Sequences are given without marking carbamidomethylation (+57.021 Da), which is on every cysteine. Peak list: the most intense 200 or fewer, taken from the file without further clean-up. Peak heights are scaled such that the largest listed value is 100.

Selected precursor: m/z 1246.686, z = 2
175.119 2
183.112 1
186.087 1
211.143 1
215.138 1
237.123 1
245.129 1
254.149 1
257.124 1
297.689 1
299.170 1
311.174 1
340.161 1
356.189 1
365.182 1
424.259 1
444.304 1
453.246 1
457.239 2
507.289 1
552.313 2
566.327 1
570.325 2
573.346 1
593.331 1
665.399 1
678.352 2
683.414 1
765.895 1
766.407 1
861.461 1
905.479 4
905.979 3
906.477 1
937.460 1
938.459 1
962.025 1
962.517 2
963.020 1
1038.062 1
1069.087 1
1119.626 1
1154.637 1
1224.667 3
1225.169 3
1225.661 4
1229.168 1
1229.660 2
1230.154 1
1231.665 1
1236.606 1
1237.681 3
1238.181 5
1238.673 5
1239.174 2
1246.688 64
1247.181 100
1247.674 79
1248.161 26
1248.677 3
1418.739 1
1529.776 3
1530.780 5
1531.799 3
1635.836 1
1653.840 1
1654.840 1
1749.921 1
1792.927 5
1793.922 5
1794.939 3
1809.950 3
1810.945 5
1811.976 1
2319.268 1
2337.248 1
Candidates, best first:
#1 GQAVTLLPFFTSLTGGSLEELRR [90%]
Elemental formula: C112H182N30O34
Bonds covered: 9 of 22
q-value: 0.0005
Species: Homo sapiens
Measured neutral mass: 2491.357 Da
Residues the ladder does not order: G1-Q2, P8-E19, L21-R22
Matched peaks:
175.119 y1
186.087 b2
211.143 internal LP
215.138 internal TL
245.129 internal PF
257.124 b3
299.170 internal QAV
356.189 b4
444.304 y3
457.239 b5
552.313 b6-H2O
570.325 b6
573.346 y4
665.399 b7-H2O
683.414 b7
905.479 y16 2+
905.979 y16 2+ iso1
906.477 y16 2+ iso2
962.025 y17 2+
1069.087 y19 2+
1237.681 prec-H2O 2+
1238.181 prec-H2O 2+ iso1
1238.673 prec-H2O 2+ iso2
1239.174 prec-H2O 2+ iso3
1792.927 y16-NH3
1793.922 y16-NH3 iso1
1794.939 y16-NH3 iso2
1809.950 y16
1810.945 y16 iso1

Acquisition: organism=Homo sapiens. The study asks how SIRT6 and the anaphase-promoting complex (APC/C) regulate each other during mitosis. HEK293T cells stably expressing FLAG-tagged SIRT6 or an empty vector were arrested in mitosis with paclitaxel, and anti-FLAG immunoprecipitates were analysed by affinity purification mass spectrometry to find SIRT6 interaction partners. Sample details: strain: HEK293T; material: cells; treatment: paclitaxel (mitotic arrest); time: mitosis; medium: DMEM with 10% fetal bovine serum; extract: anti-FLAG immunoprecipitation, in-gel digest. Digested with trypsin. Note that the data were acquired on Q Exactive HF with HCD fragmentation.